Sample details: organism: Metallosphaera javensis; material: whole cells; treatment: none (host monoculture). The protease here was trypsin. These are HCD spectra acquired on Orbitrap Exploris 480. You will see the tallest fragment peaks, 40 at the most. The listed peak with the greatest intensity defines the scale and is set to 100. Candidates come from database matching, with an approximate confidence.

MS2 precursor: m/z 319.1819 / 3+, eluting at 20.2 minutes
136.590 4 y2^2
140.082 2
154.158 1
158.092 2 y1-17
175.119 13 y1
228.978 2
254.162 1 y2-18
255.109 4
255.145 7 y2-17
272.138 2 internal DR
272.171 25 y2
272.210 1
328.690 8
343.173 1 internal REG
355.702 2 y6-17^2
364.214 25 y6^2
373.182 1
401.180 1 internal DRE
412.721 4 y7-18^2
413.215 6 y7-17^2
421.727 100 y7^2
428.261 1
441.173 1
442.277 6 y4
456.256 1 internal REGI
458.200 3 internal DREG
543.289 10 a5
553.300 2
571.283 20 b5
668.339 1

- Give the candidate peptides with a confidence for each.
  IDREGIPR
Match confidence: confident, 99%

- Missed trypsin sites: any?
  Yes; the enzyme missed 1, after R3.

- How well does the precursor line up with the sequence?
  Calc. m/z 319.1822, error -0.8 ppm.